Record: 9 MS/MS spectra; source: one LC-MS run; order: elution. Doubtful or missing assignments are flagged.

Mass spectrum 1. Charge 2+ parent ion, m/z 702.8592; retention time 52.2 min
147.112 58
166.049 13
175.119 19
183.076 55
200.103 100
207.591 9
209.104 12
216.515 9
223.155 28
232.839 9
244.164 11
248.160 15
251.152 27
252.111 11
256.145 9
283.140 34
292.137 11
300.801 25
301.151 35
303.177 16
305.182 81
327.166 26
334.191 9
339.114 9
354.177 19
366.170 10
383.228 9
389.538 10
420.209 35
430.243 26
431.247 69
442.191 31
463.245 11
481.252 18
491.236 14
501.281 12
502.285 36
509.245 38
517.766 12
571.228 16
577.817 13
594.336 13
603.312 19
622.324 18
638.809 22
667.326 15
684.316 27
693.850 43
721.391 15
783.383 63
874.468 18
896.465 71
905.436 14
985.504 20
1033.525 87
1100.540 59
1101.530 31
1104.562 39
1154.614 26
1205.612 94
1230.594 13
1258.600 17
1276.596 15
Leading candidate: AQTAHIVLEDGTK with a sodium ion in place of a proton (+21.982 Da) (unlocalised) [0.90]
Fragment matches: [(147.112, "y1"), (248.160, "y2"), (305.182, "y3"), (420.209, "y4"), (571.228, "y5"), (684.316, "y6"), (783.383, "y7"), (896.465, "y8"), (1033.525, "y9"), (1104.562, "y10"), (1205.612, "y11"), (603.312, "y11++"), (200.103, "b2"), (301.151, "b3"), (509.245, "b5"), (622.324, "b6"), (721.391, "b7"), (985.504, "b9"), (1100.540, "b10"), (1258.600, "b12"), (183.076, "b2-NH3"), (283.140, "b3-H2O"), (354.177, "b4-H2O"), (491.236, "b5-H2O"), (481.252, "a5"), (594.336, "a6"), (693.850, "prec-H2O++"), (209.104, "internal AH"), (223.155, "internal HI-CO"), (251.152, "internal HI")]

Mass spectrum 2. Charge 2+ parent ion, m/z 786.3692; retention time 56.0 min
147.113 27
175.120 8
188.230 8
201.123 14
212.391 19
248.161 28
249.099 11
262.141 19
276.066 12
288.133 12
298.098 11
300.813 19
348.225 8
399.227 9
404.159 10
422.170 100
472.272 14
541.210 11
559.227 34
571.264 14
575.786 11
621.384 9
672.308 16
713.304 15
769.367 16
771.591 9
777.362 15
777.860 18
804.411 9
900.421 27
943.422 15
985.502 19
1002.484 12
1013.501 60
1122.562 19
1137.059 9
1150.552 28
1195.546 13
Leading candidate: GTFAH(cam)LSELHC(cam)DK [0.75]
Fragment matches: [(147.113, "y1"), (262.141, "y2"), (422.170, "y3"), (559.227, "y4"), (672.308, "y5"), (1195.546, "y9"), (571.264, "b5"), (900.421, "b8"), (1013.501, "b9"), (1150.552, "b10"), (575.786, "b10++"), (713.304, "b12++"), (404.159, "y3-H2O"), (541.210, "y4-H2O"), (288.133, "b3-H2O"), (985.502, "a9"), (1122.562, "a10"), (777.362, "prec-H2O++"), (777.860, "prec-NH3++"), (201.123, "internal LS"), (276.066, "internal C(cam)D"), (298.098, "internal HC(cam)")]

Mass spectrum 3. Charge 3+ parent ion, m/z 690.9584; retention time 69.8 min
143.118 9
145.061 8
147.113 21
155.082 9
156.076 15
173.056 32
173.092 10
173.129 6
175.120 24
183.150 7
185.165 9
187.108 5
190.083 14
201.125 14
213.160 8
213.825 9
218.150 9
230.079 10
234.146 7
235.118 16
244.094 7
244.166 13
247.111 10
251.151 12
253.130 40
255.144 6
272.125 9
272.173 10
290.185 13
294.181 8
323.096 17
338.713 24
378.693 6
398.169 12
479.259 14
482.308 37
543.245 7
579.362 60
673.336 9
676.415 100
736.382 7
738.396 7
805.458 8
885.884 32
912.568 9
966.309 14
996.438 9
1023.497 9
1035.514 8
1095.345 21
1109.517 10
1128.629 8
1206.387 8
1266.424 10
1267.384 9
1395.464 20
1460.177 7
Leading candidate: GDQPGASGDNDDDEPPPLPR plus a sodium ion in place of a proton (+21.982 Da), site not determined [0.90]
Fragment matches: [(175.120, "y1"), (272.173, "y2"), (482.308, "y4"), (579.362, "y5"), (290.185, "y5++"), (676.415, "y6"), (338.713, "y6++"), (805.458, "y7"), (1035.514, "y9"), (885.884, "y17++"), (173.056, "b2"), (398.169, "b4"), (1266.424, "b13"), (1395.464, "b14"), (255.144, "y2-NH3"), (145.061, "a2"), (155.082, "internal PG"), (230.079, "internal ND"), (244.094, "internal DQ")]

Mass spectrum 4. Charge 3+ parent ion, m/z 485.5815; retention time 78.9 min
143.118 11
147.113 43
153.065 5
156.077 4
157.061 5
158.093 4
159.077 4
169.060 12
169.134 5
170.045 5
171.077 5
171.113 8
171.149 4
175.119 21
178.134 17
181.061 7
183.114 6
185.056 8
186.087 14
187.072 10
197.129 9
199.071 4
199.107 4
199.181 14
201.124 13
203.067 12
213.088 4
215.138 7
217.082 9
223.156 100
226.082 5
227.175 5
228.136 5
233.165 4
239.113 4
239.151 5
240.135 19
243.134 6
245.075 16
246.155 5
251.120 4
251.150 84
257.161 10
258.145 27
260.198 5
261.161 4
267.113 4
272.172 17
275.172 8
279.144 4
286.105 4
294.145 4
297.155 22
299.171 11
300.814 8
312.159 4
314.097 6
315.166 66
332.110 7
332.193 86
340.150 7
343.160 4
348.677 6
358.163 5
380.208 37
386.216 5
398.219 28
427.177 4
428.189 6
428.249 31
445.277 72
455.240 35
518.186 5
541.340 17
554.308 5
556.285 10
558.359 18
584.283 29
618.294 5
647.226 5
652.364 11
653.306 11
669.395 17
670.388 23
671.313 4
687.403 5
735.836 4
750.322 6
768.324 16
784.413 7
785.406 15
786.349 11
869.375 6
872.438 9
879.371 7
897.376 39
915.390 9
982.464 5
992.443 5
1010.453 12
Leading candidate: HIFGESD(-h2o)ELIGQK [0.85]
Cleavages seen: 11 of 12
Fragment matches: [(147.113, "y1"), (275.172, "y2"), (332.193, "y3"), (445.277, "y4"), (558.359, "y5"), (687.403, "y6"), (784.413, "y7"), (251.150, "b2"), (398.219, "b3"), (455.240, "b4"), (584.283, "b5"), (671.313, "b6"), (768.324, "b7"), (897.376, "b8"), (1010.453, "b9"), (257.161, "y2-H2O"), (258.145, "y2-NH3"), (315.166, "y3-NH3"), (428.249, "y4-NH3"), (541.340, "y5-NH3"), (669.395, "y6-H2O"), (380.208, "b3-H2O"), (653.306, "b6-H2O"), (750.322, "b7-H2O"), (879.371, "b8-H2O"), (992.443, "b9-H2O"), (223.156, "a2"), (556.285, "a5"), (869.375, "a8"), (982.464, "a9"), (143.118, "internal IG-CO"), (157.061, "internal SD(-h2o)-CO"), (158.093, "internal GQ-CO"), (159.077, "internal GE-CO"), (169.060, "internal GE-H2O"), (171.113, "internal IG"), (185.056, "internal SD(-h2o)"), (186.087, "internal GQ"), (187.072, "internal GE"), (199.071, "internal ES-H2O"), (199.181, "internal LI-CO"), (215.138, "internal EL-CO"), (217.082, "internal ES"), (227.175, "internal LI"), (233.165, "internal IF-CO"), (243.134, "internal EL"), (261.161, "internal IF"), (299.171, "internal IGQ"), (314.097, "internal ESD(-h2o)"), (340.150, "internal D(-h2o)EL")]

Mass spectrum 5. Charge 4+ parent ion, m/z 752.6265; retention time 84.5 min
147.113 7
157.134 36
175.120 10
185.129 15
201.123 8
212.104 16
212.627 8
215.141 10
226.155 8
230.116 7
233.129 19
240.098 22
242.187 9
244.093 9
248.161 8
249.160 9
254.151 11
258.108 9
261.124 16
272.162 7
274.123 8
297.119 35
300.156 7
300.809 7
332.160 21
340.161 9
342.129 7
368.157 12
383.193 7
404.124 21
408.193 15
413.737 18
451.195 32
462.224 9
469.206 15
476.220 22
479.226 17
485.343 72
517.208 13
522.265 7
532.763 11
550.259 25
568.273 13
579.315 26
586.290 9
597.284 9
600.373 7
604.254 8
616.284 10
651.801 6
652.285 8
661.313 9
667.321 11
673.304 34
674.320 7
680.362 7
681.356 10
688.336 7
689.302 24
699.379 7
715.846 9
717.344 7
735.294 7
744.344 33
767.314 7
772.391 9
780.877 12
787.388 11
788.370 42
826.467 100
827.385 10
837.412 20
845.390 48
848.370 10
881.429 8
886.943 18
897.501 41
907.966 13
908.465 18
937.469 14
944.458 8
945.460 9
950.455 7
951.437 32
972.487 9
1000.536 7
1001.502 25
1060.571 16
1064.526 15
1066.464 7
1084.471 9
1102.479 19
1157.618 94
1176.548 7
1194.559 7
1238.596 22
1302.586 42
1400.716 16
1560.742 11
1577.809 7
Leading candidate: ALN(deam)DHHVYLEGTLLKPNM(ox)VTAGHAC(cam)TK [0.95]
Cleavages seen: 19 of 26
Fragment matches: [(147.113, "y1"), (248.161, "y2"), (408.193, "y3"), (479.226, "y4"), (616.284, "y5"), (673.304, "y6"), (744.344, "y7"), (845.390, "y8"), (944.458, "y9"), (1302.586, "y12"), (651.801, "y12++"), (715.846, "y13++"), (772.391, "y14++"), (907.966, "y17++"), (972.487, "y18++"), (185.129, "b2"), (300.156, "b3"), (689.302, "b6"), (788.370, "b7"), (951.437, "b8"), (476.220, "b8++"), (1064.526, "b9"), (532.763, "b9++"), (597.284, "b10++"), (1577.809, "b14"), (827.385, "y8-H2O"), (1238.596, "y12-CH4SO"), (1176.548, "b10-NH3"), (667.321, "b12-H2O++"), (157.134, "a2"), (272.162, "a3"), (212.104, "internal TAG-H2O"), (230.116, "internal TAG"), (908.465, "y17++ iso1"), (945.460, "y9 iso1")]

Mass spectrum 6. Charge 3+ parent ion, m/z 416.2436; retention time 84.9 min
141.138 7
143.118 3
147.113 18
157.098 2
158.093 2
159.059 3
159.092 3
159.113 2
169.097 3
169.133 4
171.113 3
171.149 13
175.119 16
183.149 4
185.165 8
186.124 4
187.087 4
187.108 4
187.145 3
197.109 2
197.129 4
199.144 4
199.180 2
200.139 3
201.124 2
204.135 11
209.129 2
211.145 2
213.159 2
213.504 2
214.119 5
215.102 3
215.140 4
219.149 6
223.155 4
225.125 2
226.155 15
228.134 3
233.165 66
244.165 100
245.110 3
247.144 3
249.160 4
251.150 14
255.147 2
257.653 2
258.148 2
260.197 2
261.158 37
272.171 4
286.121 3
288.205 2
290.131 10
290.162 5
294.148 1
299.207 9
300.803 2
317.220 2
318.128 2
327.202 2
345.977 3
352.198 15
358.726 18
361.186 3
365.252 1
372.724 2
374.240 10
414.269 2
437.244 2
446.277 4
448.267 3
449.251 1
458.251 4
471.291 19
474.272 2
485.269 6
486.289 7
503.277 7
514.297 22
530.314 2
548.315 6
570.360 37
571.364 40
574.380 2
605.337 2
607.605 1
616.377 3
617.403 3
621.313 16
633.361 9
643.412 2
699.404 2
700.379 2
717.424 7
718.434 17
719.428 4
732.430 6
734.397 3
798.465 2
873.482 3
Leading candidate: HLTPVT(-h2o)LELGGK [0.85]
Cleavages seen: 9 of 11
Fragment matches: [(147.113, "y1"), (204.135, "y2"), (261.158, "y3"), (374.240, "y4"), (503.277, "y5"), (699.404, "y7"), (798.465, "y8"), (448.267, "y9++"), (251.150, "b2"), (352.198, "b3"), (449.251, "b4"), (548.315, "b5"), (372.724, "b7++"), (873.482, "b8"), (437.244, "b8++"), (186.124, "y2-H2O"), (187.108, "y2-NH3"), (485.269, "y5-H2O"), (530.314, "b5-H2O"), (223.155, "a2"), (228.134, "internal LGG")]

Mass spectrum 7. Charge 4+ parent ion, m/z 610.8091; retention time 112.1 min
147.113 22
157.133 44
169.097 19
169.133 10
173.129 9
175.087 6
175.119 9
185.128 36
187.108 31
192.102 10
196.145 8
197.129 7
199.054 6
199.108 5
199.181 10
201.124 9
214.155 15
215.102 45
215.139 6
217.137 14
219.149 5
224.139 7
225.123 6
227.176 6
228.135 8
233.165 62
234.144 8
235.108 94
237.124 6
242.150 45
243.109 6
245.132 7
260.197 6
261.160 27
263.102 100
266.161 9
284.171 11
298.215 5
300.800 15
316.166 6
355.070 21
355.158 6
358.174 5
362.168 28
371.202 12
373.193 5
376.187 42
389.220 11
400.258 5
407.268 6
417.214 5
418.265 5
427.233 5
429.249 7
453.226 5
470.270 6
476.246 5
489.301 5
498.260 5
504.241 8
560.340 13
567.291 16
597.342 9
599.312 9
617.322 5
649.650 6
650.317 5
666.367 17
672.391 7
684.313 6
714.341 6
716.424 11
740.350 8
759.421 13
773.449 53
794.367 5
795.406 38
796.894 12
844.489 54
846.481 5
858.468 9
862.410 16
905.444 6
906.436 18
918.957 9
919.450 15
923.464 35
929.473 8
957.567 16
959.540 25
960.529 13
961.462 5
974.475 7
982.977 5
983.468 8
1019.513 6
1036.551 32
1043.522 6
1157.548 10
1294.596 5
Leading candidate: VDFLQLMLNAHNNSKDEVSHK selected as M+1 [0.99]
Cleavages seen: 17 of 20
Fragment matches: [(147.113, "y1"), (284.171, "y2"), (371.202, "y3"), (470.270, "y4"), (599.312, "y5"), (714.341, "y6"), (929.473, "y8"), (1043.522, "y9"), (1157.548, "y10"), (1294.596, "y11"), (740.350, "y13++"), (796.894, "y14++"), (862.410, "y15++"), (918.957, "y16++"), (982.977, "y17++"), (215.102, "b2"), (362.168, "b3"), (960.529, "b8"), (266.161, "y2-H2O"), (974.475, "y17-NH3++"), (187.108, "a2"), (919.450, "y16++ iso1")]

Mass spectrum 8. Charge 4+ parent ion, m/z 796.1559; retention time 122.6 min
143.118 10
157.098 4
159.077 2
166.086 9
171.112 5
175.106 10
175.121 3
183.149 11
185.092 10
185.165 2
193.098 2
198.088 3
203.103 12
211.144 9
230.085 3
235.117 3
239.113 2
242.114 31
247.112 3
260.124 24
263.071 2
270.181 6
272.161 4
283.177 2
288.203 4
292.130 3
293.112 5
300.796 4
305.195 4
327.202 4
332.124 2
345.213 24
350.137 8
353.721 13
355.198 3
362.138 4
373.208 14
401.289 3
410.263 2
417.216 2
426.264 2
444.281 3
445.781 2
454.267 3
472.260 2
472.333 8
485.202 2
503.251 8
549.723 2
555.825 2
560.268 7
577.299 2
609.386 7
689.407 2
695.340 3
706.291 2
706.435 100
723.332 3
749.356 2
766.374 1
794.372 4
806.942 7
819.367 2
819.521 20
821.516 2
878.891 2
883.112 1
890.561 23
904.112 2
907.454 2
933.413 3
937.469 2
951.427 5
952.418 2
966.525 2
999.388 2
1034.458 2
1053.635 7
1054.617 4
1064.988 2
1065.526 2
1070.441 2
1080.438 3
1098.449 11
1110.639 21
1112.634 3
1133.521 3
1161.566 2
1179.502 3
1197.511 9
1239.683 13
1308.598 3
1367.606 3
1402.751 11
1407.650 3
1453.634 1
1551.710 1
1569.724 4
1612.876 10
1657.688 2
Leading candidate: TTGIVM(ox)DSGDGVTHT(-h2o)VPIYEGYALPHAILR [0.50]; TTGIVM(ox)D(-h2o)SGDGVTHTVPIYEGYALPHAILR [0.15]; TTGIVM(ox)DSGD(-h2o)GVTHTVPIYEGYALPHAILR [0.15]; TTGIVM(ox)DSGDGVT(-h2o)HTVPIYEGYALPHAILR [0.05]
These differ only in where the modification sits.
Fragment matches for the leading candidate: [(175.121, "y1"), (288.203, "y2"), (401.289, "y3"), (609.386, "y5"), (305.195, "y5++"), (706.435, "y6"), (353.721, "y6++"), (819.521, "y7"), (410.263, "y7++"), (890.561, "y8"), (445.781, "y8++"), (1053.635, "y9"), (1110.639, "y10"), (555.825, "y10++"), (1239.683, "y11"), (1402.751, "y12"), (1612.876, "y14"), (806.942, "y14++"), (966.525, "y17++"), (203.103, "b2"), (260.124, "b3"), (373.208, "b4"), (1569.724, "b16"), (1064.988, "b21++"), (904.112, "b26+++"), (689.407, "y6-NH3"), (345.213, "y6-NH3++"), (185.092, "b2-H2O"), (242.114, "b3-H2O"), (355.198, "b4-H2O"), (454.267, "b5-H2O"), (1551.710, "b16-H2O"), (175.106, "a2"), (143.118, "internal GI-CO"), (157.098, "internal GV"), (159.077, "internal TG"), (171.112, "internal GI"), (183.149, "internal PI-CO"), (211.144, "internal PI"), (235.117, "internal PH"), (239.113, "internal TH"), (247.112, "internal VM(ox)"), (263.071, "internal M(ox)D"), (270.181, "internal GIV"), (272.161, "internal TGI"), (292.130, "internal GYA"), (293.112, "internal YE"), (332.124, "internal YEG-H2O"), (350.137, "internal YEG"), (362.138, "internal VM(ox)D"), (417.216, "internal GIVM(ox)"), (503.251, "internal PIYE"), (560.268, "internal PIYEG"), (723.332, "internal PIYEGY")]

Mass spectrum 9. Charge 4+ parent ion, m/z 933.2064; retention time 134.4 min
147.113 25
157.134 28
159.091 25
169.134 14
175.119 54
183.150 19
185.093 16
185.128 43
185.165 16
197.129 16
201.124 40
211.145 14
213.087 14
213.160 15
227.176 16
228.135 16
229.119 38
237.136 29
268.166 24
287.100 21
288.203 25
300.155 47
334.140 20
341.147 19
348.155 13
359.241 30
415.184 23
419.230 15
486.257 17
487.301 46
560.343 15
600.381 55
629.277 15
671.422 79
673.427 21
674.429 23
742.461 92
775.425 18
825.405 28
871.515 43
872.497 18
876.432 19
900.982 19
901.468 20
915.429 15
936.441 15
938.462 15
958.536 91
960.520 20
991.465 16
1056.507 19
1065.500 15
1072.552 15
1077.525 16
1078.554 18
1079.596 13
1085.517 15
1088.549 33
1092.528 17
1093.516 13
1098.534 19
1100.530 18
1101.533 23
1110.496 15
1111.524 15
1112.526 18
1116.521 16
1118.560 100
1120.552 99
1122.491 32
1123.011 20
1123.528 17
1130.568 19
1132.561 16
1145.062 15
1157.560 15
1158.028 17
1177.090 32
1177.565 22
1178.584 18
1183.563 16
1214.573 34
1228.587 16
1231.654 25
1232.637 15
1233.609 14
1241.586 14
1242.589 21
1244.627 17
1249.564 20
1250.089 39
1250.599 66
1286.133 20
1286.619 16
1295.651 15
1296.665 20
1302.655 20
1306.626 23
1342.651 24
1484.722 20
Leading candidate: LADDVDLEQVANETH(cam)GHVGADLAALC(cam)SEAALQAIR [0.35]; LADDVDLEQVANETHGH(cam)VGADLAALC(cam)SEAALQAIR [0.35]
These differ only in where the modification sits.
Fragment matches for the leading candidate: [(175.119, "y1"), (288.203, "y2"), (359.241, "y3"), (487.301, "y4"), (600.381, "y5"), (671.422, "y6"), (742.461, "y7"), (871.515, "y8"), (958.536, "y9"), (1118.560, "y10"), (1231.654, "y11"), (185.128, "b2"), (300.155, "b3"), (415.184, "b4"), (629.277, "b6"), (1098.534, "b10"), (1214.573, "b23++"), (1250.089, "b24++"), (1306.626, "b25++"), (1101.533, "y10-NH3"), (1241.586, "b24-NH3++"), (157.134, "a2"), (228.135, "internal VGA"), (1250.599, "b24++ iso1")]

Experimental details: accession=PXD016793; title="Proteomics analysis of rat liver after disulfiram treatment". The sample was prepared from Rattus norvegicus. Recorded for this sample: strain: Sprague-Dawley; material: liver; treatment: none (standard diet alone); dose: 0 mg/kg body weight; medium: standard diet; time: 12 weeks. Peptides were generated by digestion with trypsin. Acquired on Q Exactive with HCD.